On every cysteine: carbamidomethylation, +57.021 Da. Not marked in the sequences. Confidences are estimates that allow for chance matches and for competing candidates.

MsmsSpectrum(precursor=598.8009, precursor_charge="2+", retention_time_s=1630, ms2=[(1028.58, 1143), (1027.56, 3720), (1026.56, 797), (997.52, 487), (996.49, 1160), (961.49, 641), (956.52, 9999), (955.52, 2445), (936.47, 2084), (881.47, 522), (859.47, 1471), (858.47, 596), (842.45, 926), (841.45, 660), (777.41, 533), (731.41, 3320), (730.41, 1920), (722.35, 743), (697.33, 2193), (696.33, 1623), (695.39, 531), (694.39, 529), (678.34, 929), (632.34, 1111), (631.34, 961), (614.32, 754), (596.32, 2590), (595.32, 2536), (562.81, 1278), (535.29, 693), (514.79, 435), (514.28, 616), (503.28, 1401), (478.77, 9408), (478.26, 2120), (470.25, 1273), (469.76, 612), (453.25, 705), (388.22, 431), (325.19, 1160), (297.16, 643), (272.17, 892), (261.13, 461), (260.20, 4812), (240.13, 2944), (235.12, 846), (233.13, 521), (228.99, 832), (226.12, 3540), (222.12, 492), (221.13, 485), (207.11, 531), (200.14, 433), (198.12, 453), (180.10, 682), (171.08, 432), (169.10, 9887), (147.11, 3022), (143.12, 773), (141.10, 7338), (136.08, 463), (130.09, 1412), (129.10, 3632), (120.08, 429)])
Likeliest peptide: IM(+15.99)TISSTASNR
Confidence: 0.45
Other contenders: AEHEELINNK (0.10); other (0.45)
More than one peptide fits the precursor and some of the fragments.
Peak identities under the best match: 936.47 = y9, 722.35 = y7, 233.13 = a2, 261.13 = b2

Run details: Sample conditions: organism: Metallosphaera javensis; material: whole cells; treatment: none (host monoculture). Enzyme: trypsin. The measurements used Orbitrap Exploris 480 as the mass spectrometer and HCD for fragmentation.